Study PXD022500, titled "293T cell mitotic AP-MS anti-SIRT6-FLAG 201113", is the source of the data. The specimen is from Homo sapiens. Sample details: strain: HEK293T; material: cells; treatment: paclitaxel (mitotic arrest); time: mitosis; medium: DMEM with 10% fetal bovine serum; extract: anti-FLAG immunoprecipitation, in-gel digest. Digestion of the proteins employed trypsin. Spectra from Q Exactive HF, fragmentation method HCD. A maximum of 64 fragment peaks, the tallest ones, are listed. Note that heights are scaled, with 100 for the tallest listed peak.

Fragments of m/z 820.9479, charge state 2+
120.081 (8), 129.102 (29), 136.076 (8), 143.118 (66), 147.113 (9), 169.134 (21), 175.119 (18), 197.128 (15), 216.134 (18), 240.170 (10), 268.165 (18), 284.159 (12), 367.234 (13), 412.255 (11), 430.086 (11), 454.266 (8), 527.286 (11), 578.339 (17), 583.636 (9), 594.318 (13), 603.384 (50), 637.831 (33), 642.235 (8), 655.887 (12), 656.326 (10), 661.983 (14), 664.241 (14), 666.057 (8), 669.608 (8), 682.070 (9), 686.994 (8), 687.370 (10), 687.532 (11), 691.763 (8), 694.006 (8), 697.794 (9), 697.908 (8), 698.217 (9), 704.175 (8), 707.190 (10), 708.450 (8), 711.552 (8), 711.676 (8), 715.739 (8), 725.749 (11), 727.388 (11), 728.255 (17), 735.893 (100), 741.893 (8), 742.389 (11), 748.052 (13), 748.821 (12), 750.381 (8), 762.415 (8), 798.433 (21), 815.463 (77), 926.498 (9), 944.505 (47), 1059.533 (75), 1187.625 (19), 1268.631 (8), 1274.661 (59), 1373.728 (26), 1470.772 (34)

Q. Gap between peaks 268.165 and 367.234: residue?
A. The gap is 99.069, which matches valine (V), residue mass 99.068.

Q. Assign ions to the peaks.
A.
- 175.119: y1+ +R
- 603.384: y5+
- 815.463: y7+ +PD
- 944.505: y8+ +E
- 1059.533: y9+ +D
- 1187.625: y10+ +K
- 594.318: y10++
- 1274.661: y11+ +S
- 637.831: y11++
- 1373.728: y12+ +V
- 687.370: y12++
- 1470.772: y13+ +P
- 735.893: y13++
- 268.165: b2+ +(cam)-LP
- 367.234: b3+ +V
- 454.266: b4+ +S
- 798.433: y7-NH3+
- 926.498: y8-H2O+
- 727.388: y13-NH3++
- 143.118: a1+
- 240.170: a2+
- 169.134: internal PV-CO
- 197.128: internal PV
- 216.134: internal SK
- 284.159: internal PVS
- 412.255: internal PVSK
- 527.286: internal PVSKD
- 656.326: internal PVSKDE

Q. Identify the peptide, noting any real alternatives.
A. (cam)-LPVSKDEPDTLTLR - high

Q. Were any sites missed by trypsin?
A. Yes, 1: after K5.

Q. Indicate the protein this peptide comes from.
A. Helicase SRCAP (SRCAP, Q6ZRS2), residues 1841 to 1854.